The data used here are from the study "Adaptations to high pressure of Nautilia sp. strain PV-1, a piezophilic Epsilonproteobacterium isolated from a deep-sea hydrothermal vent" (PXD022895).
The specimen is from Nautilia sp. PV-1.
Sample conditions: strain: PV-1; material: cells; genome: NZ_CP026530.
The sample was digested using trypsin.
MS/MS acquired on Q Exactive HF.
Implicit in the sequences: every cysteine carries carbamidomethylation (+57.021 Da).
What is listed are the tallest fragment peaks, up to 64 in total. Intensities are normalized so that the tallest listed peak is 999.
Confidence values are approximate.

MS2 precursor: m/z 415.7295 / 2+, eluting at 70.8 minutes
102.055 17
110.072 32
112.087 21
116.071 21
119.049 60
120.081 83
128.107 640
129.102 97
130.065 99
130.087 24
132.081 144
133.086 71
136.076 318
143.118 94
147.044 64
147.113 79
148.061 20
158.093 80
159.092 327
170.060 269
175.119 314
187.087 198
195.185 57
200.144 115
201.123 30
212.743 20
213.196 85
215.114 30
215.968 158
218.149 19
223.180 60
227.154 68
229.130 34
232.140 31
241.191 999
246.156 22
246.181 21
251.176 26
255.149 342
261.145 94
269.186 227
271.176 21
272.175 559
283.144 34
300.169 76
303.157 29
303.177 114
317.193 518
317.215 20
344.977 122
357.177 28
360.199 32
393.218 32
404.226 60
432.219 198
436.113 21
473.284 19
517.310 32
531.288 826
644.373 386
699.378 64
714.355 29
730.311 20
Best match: WIVDAAR
Estimated probability: 99%
Calculated mass: 829.4446 Da
Mass error: -0.2 ppm
Matched intensity: 39%
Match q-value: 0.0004
Fragment assignments:
102.055 17 ?
110.072 32 ?
112.087 21 R-NH3 immonium
116.071 21 ?
119.049 60 ?
120.081 83 ?
128.107 640 ?
129.102 97 ?
130.065 99 ?
130.087 24 ?
132.081 144 ?
133.086 71 ?
136.076 318 ?
143.118 94 ?
147.044 64 ?
147.113 79 ?
148.061 20 ?
158.093 80 y1-NH3
159.092 327 W immonium
170.060 269 ?
175.119 314 y1
187.087 198 ?
195.185 57 ?
200.144 115 ?
201.123 30 ?
212.743 20 ?
213.196 85 ?
215.114 30 ?
215.968 158 ?
218.149 19 ?
223.180 60 ?
227.154 68 ?
229.130 34 y2-NH3
232.140 31 ?
241.191 999 ?
246.156 22 y2
246.181 21 ?
251.176 26 ?
255.149 342 ?
261.145 94 ?
269.186 227 ?
271.176 21 ?
272.175 559 a2
283.144 34 ?
300.169 76 b2
303.157 29 ?
303.177 114 ?
317.193 518 y3
317.215 20 ?
344.977 122 ?
357.177 28 internal VDAA
360.199 32 ?
393.218 32 ?
404.226 60 ?
432.219 198 y4
436.113 21 ?
473.284 19 ?
517.310 32 ?
531.288 826 y5
644.373 386 y6
699.378 64 ?
714.355 29 ?
730.311 20 ?